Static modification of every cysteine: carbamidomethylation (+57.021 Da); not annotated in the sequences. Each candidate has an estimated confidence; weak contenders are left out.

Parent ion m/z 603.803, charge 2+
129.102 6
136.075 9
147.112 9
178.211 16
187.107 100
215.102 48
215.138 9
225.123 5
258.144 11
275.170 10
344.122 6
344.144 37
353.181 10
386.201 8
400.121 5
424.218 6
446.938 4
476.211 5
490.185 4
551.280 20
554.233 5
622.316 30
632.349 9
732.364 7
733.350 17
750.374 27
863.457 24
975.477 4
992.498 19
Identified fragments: {"147.112": "y1", "275.170": "y2", "551.280": "y4", "622.316": "y5", "750.374": "y6", "863.457": "y7", "992.498": "y8", "215.102": "b2", "344.144": "b3", "129.102": "y1-H2O", "258.144": "y2-NH3", "386.201": "y3-H2O", "732.364": "y6-H2O", "733.350": "y6-NH3", "975.477": "y8-NH3", "187.107": "a2", "476.211": "internal-QAFE"}
Assignment: DVELQAFEQK
Reliability: secure
Modifications: none
Molecular formula: C53H83N13O19
Theoretical neutral mass: 1205.5928 Da
Backbone bonds with an ion: 7 of 9
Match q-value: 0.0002
Neutral mass: 1205.591 Da

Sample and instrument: Digestion: trypsin. Instrument: Orbitrap Fusion Lumos, HCD.